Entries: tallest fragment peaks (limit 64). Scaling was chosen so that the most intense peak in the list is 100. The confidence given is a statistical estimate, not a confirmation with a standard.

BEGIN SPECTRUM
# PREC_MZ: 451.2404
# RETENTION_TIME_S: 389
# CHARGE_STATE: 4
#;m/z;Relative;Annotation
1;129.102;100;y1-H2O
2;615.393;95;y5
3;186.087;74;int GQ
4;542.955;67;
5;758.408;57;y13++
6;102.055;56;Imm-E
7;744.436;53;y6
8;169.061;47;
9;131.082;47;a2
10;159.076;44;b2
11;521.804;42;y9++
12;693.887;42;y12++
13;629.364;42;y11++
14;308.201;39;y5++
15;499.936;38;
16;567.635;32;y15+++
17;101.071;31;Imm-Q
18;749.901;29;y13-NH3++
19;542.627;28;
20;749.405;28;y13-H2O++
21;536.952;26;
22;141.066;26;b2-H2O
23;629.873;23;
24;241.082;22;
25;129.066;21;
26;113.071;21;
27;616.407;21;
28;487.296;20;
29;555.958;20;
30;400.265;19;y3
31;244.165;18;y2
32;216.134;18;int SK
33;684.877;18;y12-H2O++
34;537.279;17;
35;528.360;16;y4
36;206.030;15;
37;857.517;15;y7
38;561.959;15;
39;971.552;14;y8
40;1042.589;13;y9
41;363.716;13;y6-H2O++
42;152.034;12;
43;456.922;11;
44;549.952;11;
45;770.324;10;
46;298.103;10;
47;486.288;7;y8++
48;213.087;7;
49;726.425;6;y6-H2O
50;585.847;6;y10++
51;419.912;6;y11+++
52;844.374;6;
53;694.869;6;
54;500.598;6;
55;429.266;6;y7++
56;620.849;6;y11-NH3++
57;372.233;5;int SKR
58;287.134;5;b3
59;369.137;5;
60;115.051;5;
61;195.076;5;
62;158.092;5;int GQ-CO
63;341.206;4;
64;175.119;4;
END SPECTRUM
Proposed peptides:
1. TGQEESKANIESKRPK (99%)
Calculated monoisotopic mass: 1800.9330 Da
Mass error: -0.3 ppm
Share of listed intensity explained: 67%
Order not fixed by the main ion series: P15-K16

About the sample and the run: The biological source of the sample is Homo sapiens. The sample: material: ejaculated spermatozoa. Digestion: trypsin. These are HCD spectra.